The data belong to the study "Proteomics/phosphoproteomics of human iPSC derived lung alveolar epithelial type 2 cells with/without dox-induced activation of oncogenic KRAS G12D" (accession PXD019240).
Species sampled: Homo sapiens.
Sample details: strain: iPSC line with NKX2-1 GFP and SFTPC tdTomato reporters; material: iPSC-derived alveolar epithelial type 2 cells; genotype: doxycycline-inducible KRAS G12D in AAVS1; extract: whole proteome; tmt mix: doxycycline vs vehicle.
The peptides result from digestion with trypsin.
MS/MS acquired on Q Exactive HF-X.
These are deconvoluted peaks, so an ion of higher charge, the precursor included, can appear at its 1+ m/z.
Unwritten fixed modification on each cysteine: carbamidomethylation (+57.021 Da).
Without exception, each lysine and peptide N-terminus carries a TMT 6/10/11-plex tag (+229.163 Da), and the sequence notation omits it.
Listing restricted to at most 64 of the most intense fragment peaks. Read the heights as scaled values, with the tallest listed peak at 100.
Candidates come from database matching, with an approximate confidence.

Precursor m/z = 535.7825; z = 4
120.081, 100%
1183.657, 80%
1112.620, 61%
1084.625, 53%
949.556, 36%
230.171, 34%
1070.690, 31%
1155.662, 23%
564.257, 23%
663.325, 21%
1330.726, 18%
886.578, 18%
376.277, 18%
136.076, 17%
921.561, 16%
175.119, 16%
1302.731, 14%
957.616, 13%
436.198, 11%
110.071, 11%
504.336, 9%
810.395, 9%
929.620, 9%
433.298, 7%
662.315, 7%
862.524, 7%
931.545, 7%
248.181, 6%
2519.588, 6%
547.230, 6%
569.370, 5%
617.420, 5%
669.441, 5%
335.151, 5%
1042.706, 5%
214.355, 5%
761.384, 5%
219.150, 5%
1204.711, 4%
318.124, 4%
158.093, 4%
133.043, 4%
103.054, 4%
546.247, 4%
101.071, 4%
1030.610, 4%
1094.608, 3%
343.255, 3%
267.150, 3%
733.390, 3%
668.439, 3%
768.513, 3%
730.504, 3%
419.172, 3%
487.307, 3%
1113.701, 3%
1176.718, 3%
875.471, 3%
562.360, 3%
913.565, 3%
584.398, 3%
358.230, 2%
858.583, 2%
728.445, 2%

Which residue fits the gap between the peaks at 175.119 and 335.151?
Spacing 160.032 -> cysteine (C) with carbamidomethylation, residue mass 160.031.

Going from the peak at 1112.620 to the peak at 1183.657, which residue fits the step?
Subtraction gives 71.037, which matches the residue mass of alanine (A) (71.037).

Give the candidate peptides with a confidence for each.
GKMSSYAFFVQTCR (0.95)

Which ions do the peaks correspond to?
Imm-Q at 101.071 | Imm-F at 120.081 | Imm-C(cam) at 133.043 | Imm-Y at 136.076 | y1-NH3 at 158.093 | y1 at 175.119 | tag ion at 230.171 | y2-NH3 at 318.124 | y2 at 335.151 | y3-NH3 at 419.172 | y3 at 436.198 | y4-H2O at 546.247 | y4-NH3 at 547.230 | y4 at 564.257 | y5 at 663.325 | y6 at 810.395 | b4 at 862.524 | a5 at 921.561 | b5-H2O at 931.545 | b5 at 949.556 | a6 at 1084.625 | b6-H2O at 1094.608 | b6 at 1112.620 | a7 at 1155.662 | b7 at 1183.657 | a8 at 1302.731 | b8 at 1330.726

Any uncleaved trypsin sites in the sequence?
The peptide has 1, after K2.

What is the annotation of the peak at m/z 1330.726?
The ion observed at m/z 1330.726 is b8. It represents the first 8 residues (GKMSSYAF), charge 1+.

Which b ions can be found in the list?
b4, b5, b6, b7 and b8.